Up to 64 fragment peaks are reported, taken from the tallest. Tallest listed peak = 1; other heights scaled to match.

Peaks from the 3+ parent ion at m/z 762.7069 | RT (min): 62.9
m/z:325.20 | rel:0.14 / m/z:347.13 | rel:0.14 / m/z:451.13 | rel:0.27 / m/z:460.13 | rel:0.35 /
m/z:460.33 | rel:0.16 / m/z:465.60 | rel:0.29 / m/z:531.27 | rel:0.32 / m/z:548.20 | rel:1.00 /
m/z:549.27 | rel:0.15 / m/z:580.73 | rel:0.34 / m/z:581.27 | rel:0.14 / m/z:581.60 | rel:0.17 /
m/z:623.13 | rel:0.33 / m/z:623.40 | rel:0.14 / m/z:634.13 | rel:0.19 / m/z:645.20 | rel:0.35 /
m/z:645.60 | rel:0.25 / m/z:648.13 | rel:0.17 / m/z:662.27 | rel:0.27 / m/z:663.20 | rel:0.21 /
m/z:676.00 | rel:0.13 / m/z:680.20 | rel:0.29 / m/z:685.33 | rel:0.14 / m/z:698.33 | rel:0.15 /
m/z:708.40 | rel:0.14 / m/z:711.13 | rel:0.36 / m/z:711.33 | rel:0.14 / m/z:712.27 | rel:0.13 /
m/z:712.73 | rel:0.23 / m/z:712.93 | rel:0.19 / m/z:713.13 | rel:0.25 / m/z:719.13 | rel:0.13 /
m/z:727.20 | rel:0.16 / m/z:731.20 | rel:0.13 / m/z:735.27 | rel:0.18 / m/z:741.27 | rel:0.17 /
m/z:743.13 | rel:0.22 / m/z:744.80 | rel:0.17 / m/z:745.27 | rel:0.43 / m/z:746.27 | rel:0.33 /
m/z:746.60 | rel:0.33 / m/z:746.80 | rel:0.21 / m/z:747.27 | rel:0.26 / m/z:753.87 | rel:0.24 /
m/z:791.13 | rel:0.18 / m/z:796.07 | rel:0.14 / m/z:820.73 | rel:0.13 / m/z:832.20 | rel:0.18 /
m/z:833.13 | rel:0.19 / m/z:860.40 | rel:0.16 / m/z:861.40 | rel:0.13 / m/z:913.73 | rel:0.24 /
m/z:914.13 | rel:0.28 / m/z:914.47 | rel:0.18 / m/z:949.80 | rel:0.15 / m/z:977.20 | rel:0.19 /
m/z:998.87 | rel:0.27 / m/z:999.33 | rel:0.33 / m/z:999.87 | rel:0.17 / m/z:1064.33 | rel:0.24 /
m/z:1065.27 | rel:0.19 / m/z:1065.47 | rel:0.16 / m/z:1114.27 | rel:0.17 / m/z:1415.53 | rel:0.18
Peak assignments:
m/z 460.13: y4
m/z 465.60: b6^2
m/z 531.27: b7^2
m/z 580.73: b8^2
m/z 623.13: y5
m/z 634.13: b2
m/z 645.20: b9^2
m/z 662.27: y6-18
m/z 680.20: y6
m/z 711.13: b10^2
m/z 731.20: b3
m/z 746.60: b11^2
m/z 832.20: b13^2
m/z 914.13: b14^2
m/z 949.80: b15^2
m/z 999.33: b16^2
Top hit: [+304.2071]-SK[+114.0317]PGAAMVEMADGYAVDR
Chance of being right: 0.75
Alternatives: none of these (confidence 0.25)
Neutral mass: 2285.099 Da

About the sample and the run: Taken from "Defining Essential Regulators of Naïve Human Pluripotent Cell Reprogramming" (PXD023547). Taxon: Homo sapiens. The study identifies regulators of human primed-to-naïve pluripotent stem cell reprogramming using a genome-wide CRISPR screen. The mass spectrometry part uses qPLEX-RIME to compare chromatin-bound interactors of the PRC1.3 subunit PCGF3 in primed cells, primed cells after 48 hours in 5i/L/A reprogramming medium, naïve cells and primed cells lacking PCGF3/5, multiplexed with TMT 16-plex. Sample details: material: pluripotent stem cell chromatin; extract: anti-PCGF3+5 chromatin immunoprecipitation (RIME). Protein digestion was performed with trypsin. Spectra were recorded on Orbitrap Fusion Lumos using CID fragmentation. Fragment masses are of low resolution, good to about 0.5 m/z.